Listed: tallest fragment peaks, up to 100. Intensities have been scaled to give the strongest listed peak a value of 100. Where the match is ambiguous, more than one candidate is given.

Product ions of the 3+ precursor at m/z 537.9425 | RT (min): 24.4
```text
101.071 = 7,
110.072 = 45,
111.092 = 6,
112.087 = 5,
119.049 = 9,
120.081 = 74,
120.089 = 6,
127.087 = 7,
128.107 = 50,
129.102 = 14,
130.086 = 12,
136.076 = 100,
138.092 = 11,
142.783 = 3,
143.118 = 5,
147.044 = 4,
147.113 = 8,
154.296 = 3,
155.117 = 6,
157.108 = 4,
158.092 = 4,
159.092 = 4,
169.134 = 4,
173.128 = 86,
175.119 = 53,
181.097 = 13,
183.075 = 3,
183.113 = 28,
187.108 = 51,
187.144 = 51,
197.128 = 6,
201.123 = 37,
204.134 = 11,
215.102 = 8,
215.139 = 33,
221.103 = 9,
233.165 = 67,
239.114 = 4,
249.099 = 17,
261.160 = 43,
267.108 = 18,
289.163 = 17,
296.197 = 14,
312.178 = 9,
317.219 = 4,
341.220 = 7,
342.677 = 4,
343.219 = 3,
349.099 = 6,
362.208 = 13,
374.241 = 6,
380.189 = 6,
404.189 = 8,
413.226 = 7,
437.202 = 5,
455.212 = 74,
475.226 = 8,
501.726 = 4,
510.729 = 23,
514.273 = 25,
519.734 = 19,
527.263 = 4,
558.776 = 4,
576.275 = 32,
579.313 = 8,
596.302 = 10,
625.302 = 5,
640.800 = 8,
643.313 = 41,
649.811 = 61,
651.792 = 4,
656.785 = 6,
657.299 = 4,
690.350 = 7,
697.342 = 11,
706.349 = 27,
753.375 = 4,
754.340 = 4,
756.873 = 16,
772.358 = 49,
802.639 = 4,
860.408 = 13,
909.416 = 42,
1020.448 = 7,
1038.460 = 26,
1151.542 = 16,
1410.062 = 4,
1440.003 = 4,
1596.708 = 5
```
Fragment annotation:
* 175.119 = y1 +R
* 312.178 = y2 +H
* 413.226 = y3 +T
* 514.273 = y4 +T
* 643.313 = y5 +E
* 772.358 = y6 +E
* 909.416 = y7 +H
* 455.212 = y7^2
* 1038.460 = y8 +E
* 519.734 = y8^2
* 1151.542 = y9 +L
* 576.275 = y9^2
* 649.811 = y10^2 +F
* 706.349 = y11^2 +L
* 756.873 = y12^2 +T
* 201.123 = b2 +VT
* 157.108 = y1-H2O
* 158.092 = y1-NH3
* 625.302 = y5-H2O
* 754.340 = y6-H2O
* 1020.448 = y8-H2O
* 510.729 = y8-H2O^2
* 640.800 = y10-H2O^2
* 697.342 = y11-H2O^2
* 183.113 = b2-H2O
* 296.197 = b3-H2O
* 173.128 = a2
* 187.144 = int. TL-CO
* 197.128 = int. TL-H2O
* 215.139 = int. TL
* 221.103 = int. TH-H2O
* 233.165 = int. LF-CO
* 239.114 = int. TH
* 249.099 = int. EH-H2O
* 261.160 = int. LF
* 267.108 = int. EH
* 362.208 = int. TLF
* 374.241 = int. LFL
* 527.263 = int. FLEH
* 110.072 = imm(H)
* 112.087 = imm(R-NH3)
* 120.081 = imm(F)
Likeliest peptide: VTLFLEHEETTHR - secure
Modified residues: none
Molecular formula: C71H110N20O23
Monoisotopic mass: 1610.8053 Da
Mass error: +0.2 ppm
Share of listed intensity explained: 69%
Protein match: Complement C4 (LOC106573398, A0ABM3EVL7)
Protein positions: 53-65
Taxon: Salmo salar

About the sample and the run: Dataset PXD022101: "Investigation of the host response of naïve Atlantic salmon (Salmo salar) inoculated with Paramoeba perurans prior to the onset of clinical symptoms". Species: Salmo salar. Conditions of this sample: material: blood serum. Enzymatic digestion was performed using trypsin. Fragmentation: HCD; instrument: Q Exactive.